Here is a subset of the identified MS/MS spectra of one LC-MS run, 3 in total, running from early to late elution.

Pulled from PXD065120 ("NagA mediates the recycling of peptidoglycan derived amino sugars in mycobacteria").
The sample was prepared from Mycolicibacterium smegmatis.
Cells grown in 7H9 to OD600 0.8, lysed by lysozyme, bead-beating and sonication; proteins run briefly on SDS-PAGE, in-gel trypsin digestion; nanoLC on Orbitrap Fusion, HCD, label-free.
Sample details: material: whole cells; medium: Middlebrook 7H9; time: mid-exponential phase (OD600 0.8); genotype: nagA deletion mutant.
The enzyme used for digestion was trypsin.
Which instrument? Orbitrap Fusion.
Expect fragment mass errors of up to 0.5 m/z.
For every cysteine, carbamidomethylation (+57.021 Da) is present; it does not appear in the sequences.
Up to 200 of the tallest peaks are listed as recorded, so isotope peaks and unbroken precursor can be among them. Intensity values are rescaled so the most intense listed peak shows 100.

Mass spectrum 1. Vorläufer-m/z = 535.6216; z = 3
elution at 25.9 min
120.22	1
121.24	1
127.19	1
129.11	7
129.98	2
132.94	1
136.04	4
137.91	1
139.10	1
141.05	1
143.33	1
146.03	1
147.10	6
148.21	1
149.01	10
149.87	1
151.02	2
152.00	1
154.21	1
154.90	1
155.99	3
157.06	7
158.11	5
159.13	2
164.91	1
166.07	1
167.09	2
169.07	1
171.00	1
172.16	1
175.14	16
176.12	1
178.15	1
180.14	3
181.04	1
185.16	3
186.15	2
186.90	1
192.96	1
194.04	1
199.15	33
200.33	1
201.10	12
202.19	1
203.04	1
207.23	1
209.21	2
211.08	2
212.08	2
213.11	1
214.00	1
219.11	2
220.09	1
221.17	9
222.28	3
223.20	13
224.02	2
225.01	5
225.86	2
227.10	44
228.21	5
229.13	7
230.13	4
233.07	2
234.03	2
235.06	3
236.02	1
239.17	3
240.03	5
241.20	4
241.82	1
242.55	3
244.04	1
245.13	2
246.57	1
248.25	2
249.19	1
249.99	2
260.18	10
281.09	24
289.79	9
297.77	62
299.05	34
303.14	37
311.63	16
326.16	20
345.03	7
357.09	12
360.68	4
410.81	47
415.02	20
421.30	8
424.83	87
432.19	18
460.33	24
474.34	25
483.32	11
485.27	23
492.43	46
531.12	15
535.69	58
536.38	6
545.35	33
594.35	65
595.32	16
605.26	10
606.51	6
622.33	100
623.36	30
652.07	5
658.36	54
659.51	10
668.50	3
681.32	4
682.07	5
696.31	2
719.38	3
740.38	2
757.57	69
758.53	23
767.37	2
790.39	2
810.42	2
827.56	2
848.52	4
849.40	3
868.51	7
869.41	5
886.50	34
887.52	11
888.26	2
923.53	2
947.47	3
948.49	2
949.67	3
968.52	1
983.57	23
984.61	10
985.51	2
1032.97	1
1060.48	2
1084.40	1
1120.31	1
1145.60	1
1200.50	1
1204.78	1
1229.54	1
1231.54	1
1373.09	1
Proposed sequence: AREQHPEVLIEQR [0.99]
Marked peaks: 157.06 is y1-H2O, 175.14 is y1, 211.08 is b2-NH3, 303.14 is y2, 311.63 is b5 2+, 357.09 is b3, 424.83 is b7 2+, 432.19 is y3, 474.34 is b8 2+, 483.32 is y8-H2O 2+, 485.27 is b4, 492.43 is y8 2+, 531.12 is b9 2+, 545.35 is y4, 594.35 is a5, 605.26 is b5-NH3, 622.33 is b5, 623.36 is b5 iso1, 652.07 is b11 2+, 658.36 is y5, 659.51 is y5 iso1, 719.38 is b6, 757.57 is y6, 758.53 is y6 iso1, 848.52 is b7, 868.51 is y7-H2O, 886.50 is y7, 887.52 is y7 iso1, 947.47 is b8, 948.49 is b8 iso1, 983.57 is y8, 984.61 is y8 iso1

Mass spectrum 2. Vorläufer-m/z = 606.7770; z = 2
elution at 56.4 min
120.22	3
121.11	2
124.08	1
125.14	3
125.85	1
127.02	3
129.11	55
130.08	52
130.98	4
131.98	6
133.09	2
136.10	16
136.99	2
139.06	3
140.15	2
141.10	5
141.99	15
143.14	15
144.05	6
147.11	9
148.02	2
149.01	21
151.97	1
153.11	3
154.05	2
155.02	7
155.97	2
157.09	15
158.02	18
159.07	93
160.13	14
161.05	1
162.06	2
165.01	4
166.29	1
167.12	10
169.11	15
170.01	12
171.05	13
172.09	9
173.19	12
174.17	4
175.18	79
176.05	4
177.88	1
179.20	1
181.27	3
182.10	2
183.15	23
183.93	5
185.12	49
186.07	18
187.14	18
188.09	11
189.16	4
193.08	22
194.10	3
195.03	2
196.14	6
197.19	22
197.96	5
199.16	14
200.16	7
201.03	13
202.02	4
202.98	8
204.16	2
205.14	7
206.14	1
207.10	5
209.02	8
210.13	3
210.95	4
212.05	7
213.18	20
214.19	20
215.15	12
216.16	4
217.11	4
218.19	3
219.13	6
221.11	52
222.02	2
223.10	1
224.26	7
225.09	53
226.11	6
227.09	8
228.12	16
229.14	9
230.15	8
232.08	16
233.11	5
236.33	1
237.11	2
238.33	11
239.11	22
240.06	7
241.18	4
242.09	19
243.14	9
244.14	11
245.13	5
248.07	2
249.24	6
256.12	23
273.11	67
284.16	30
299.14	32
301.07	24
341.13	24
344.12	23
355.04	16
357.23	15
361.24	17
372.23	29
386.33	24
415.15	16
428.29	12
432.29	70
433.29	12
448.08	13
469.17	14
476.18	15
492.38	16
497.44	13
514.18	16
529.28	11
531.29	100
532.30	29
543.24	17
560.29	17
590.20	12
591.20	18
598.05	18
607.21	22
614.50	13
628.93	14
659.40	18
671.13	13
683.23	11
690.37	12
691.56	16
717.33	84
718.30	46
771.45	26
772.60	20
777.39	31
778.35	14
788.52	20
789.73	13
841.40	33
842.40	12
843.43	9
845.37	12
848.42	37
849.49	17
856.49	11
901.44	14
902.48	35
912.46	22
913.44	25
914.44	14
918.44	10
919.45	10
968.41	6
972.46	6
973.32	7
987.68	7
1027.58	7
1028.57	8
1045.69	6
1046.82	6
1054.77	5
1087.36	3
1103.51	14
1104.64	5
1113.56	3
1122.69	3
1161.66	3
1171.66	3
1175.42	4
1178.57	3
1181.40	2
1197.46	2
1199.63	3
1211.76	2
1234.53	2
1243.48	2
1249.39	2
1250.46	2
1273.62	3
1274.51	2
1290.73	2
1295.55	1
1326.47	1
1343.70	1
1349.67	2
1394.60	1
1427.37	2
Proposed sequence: NWASFDAM[Oxidation]VR [0.90]
Marked peaks: 120.22 is Imm-F, 157.09 is y1-H2O, 159.07 is Imm-W, 175.18 is y1, 256.12 is y2-H2O, 273.11 is a2, 284.16 is b2-NH3, 301.07 is b2, 344.12 is a3, 355.04 is b3-NH3, 372.23 is b3, 492.38 is y4, 598.05 is parent-H2O 2+, 841.40 is y7, 842.40 is y7 iso1, 912.46 is y8

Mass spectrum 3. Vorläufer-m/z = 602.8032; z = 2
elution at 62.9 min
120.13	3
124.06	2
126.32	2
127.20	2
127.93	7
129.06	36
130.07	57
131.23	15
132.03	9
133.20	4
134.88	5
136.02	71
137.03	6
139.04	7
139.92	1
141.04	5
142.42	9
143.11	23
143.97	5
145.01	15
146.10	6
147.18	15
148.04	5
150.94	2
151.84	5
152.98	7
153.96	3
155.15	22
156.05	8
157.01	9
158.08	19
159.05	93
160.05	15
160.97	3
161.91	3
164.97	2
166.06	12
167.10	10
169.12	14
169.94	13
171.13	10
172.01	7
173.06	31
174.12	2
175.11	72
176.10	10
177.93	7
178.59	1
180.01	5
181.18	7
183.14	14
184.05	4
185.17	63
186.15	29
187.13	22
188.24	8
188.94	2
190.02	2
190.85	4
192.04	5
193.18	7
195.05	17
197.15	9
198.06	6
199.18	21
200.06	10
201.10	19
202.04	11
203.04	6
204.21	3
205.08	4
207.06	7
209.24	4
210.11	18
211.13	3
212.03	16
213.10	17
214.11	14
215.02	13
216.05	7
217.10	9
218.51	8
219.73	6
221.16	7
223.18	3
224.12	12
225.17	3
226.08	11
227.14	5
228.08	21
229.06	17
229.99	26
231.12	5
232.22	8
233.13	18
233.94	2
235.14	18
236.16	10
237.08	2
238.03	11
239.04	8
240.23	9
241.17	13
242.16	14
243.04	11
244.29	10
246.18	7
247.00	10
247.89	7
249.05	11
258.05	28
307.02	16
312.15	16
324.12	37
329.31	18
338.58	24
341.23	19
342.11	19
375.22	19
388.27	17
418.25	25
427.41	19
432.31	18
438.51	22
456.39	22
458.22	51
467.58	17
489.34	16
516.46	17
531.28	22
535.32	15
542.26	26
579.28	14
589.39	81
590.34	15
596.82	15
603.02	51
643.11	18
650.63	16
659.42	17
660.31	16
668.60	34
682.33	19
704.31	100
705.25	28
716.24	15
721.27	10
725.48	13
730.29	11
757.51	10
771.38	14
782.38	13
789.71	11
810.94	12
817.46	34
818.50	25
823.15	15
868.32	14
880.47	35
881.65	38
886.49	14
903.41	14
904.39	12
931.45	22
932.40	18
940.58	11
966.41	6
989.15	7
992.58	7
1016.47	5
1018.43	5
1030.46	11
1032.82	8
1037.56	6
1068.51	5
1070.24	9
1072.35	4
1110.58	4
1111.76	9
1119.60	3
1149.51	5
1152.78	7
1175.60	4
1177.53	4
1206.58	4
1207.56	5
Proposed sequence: DGTNLDMAVIR [0.99]
Marked peaks: 145.01 is a2, 158.08 is y1-NH3, 173.06 is b2, 175.11 is y1, 246.18 is a3, 388.27 is b4, 458.22 is y4, 589.39 is y5, 590.34 is y5 iso1, 704.31 is y6, 705.25 is y6 iso1, 730.29 is b7-NH3, 817.46 is y7, 931.45 is y8, 1030.46 is b10